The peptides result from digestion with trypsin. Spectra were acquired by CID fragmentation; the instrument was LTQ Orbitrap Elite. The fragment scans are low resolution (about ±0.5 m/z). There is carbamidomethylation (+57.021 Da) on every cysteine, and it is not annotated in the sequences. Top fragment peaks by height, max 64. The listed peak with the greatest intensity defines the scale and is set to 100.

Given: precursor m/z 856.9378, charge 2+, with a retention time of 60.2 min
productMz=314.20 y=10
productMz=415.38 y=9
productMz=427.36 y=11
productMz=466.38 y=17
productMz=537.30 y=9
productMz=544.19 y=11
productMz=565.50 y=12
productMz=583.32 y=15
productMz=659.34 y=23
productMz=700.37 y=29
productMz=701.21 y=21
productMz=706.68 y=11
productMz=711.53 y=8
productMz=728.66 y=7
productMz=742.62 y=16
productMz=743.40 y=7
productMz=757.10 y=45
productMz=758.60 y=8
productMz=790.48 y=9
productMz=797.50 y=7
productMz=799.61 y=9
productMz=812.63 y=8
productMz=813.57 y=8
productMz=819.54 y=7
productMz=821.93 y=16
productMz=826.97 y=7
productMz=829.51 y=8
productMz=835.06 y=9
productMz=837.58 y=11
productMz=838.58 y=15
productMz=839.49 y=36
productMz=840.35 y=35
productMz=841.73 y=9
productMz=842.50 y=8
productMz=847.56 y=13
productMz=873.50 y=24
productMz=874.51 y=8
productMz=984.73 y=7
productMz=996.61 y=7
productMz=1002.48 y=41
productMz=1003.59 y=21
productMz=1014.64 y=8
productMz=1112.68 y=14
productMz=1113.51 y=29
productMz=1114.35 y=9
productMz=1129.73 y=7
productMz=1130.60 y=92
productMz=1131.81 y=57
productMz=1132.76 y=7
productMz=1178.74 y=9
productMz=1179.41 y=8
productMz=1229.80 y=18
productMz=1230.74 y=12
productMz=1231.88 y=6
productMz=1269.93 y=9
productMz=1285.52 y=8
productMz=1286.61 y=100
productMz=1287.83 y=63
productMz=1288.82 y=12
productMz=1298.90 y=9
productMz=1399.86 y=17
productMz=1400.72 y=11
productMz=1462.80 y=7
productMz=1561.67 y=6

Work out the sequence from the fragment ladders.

The 2+ precursor at m/z 856.9378 corresponds to a neutral mass of 1711.861 Da.

y-ion ladder, read starting at the C-terminus, from H2O plus a proton (19.018):
y? 415.38: +396.36 = an unread stretch
y? 544.19: +128.81 = E
y? 659.34: +115.15 = D
y? 758.60: +99.26 = V
y? 873.50: +114.90 = D
y? 1002.48: +128.98 = E
y? 1130.60: +128.12 = K/Q
y? 1229.80: +99.20 = V
y? 1286.61: +56.81 = G
y? 1399.86: +113.25 = L/I
What is left from the last y ion to MH+: 313.01 = an unread stretch

b ladder, starting at 1.007 for a proton, read from the N-terminus:
b? 314.20: +313.19 = an unread stretch
b? 427.36: +113.16 = L/I
b? 583.32: +155.96 = a gap (could be R, or G + V, in either order)
b? 711.53: +128.21 = K/Q

The steps fix (313.19 Da)LGV(K/Q)EDVDE(396.36 Da), where a mass stands for residues that they leave open. Each L may be isoleucine.

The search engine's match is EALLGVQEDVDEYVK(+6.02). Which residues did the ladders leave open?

EAL weighs 313.164, for the gap of 313.19.
YVK(+6.02) weighs 396.247, for the gap of 396.36.
Total: 1711.861 Da calculated, 1711.861 Da from the precursor.

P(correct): 99%
Peak annotations:
314.20  b3
415.38  y3
427.36  b4
466.38  b5-H2O
544.19  y4
583.32  b6
659.34  y5
700.37  y12^2
711.53  b7
757.10  y13^2
758.60  y6
873.50  y7
874.51  y7 M+1
1002.48  y8
1003.59  y8 M+1
1113.51  y9-NH3
1114.35  y9-NH3 M+1
1130.60  y9
1229.80  y10
1230.74  y10 M+1
1286.61  y11
1399.86  y12
1400.72  y12 M+1